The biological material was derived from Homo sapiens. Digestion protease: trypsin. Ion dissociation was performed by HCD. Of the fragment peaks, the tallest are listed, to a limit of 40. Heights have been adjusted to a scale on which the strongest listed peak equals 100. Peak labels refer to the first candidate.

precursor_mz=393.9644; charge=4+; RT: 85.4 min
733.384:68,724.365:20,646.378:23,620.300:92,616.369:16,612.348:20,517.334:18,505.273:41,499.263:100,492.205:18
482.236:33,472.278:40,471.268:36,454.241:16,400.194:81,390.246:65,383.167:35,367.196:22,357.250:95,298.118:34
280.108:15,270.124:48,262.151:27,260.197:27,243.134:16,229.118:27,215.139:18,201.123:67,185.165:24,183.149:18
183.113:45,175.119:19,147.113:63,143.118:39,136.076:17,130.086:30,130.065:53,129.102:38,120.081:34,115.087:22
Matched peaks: 129.102 y_1-H2O; 130.086 y_1-NH3; 147.113 y_1; 201.123 internal EV-CO; 215.139 internal LE-CO; 229.118 internal EV; 243.134 internal LE; 367.196 y_6^2; 383.167 b_3-NH3; 390.246 y_3; 400.194 b_3; 471.268 a_4; 482.236 b_4-NH3; 499.263 b_4; 505.273 y_4; 612.348 b_5; 620.300 y_5; 724.365 b_6-NH3; 733.384 y_6
Candidate peptides: {"QRDVLEVLDDSRK": 0.99}
Theoretical neutral mass: 1571.8267 Da; Precursor mass error: +1.1 ppm; Matched intensity: 57%; Protein's organism: Homo sapiens; Neutral mass: 1571.828 Da; Order taken from the database: Q1-D3, E6-V7, S11-R12